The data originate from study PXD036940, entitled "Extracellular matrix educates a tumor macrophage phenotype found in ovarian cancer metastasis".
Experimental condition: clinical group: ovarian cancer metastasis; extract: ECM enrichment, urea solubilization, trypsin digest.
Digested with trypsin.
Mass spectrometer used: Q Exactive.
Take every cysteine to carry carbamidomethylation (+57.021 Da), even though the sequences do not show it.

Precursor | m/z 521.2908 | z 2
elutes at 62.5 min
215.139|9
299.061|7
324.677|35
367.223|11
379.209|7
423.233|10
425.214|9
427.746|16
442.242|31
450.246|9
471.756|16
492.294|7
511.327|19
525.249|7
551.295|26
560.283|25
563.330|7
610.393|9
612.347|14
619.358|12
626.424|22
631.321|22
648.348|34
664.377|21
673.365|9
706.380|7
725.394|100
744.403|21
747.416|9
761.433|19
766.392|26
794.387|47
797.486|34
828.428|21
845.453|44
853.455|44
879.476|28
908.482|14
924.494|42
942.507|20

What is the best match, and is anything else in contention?
VPTAIHQLY 0.99

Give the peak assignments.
[(379.209, "internal-IHQ"), (423.233, "y7++"), (450.246, "internal-AIHQ"), (471.756, "y8++"), (492.294, "internal-IHQL"), (560.283, "y4"), (619.358, "b6"), (648.348, "internal-PTAIHQ"), (673.365, "y5"), (744.403, "y6"), (747.416, "b7"), (828.428, "y7-NH3"), (845.453, "y7"), (924.494, "y8-H2O"), (942.507, "y8")]